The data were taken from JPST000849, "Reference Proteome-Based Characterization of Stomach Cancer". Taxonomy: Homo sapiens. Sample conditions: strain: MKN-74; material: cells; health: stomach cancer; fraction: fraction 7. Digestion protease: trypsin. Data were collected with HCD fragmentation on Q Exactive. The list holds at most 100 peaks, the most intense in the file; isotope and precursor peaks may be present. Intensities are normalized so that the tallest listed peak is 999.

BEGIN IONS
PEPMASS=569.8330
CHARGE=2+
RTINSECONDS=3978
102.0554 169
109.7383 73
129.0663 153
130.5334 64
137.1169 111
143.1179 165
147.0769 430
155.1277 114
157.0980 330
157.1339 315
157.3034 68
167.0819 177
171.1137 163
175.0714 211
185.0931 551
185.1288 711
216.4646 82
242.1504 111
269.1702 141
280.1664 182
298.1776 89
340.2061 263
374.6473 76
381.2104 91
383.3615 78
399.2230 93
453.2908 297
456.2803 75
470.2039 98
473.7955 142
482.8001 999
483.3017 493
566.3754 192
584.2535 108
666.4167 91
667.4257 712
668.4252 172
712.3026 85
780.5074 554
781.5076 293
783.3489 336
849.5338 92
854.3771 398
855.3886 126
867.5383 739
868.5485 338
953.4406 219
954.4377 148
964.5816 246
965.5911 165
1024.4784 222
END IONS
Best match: SSPSLTILAGGK[Label:13C(6)15N(2)]
Est. probability: 99%
Modifications: a heavy SILAC label on K12
Chemical formula: C43[13C]6H87N11[15N]2O17
Theoretical neutral mass: 1137.6485 Da
Intensity explained: 73%
From protein: Delta-1-pyrroline-5-carboxylate dehydrogenase, mitochondrial (ALDH4A1, P30038)
Protein positions: 409-420
Residues the ladder does not order: none
Fragment matches: 129.0663 (internal AG); 137.1169 (y1-H2O); 147.0769 (a2); 155.1277 (y1); 157.0980 (internal SP-CO); 157.1339 (internal LA-CO); 167.0819 (internal SP-H2O); 175.0714 (b2); 185.0931 (internal SP); 185.1288 (internal LA); 242.1504 (internal LAG); 269.1702 (y3); 280.1664 (internal PSL-H2O); 298.1776 (internal PSL); 340.2061 (y4); 399.2230 (internal PSLT); 453.2908 (y5); 473.7955 (y10-H2O²⁺); 482.8001 (y10²⁺); 483.3017 (y10²⁺ M+1); 566.3754 (y6); 667.4257 (y7); 668.4252 (y7 M+1); 780.5074 (y8); 781.5076 (y8 M+1); 849.5338 (y9-H2O); 867.5383 (y9); 868.5485 (y9 M+1)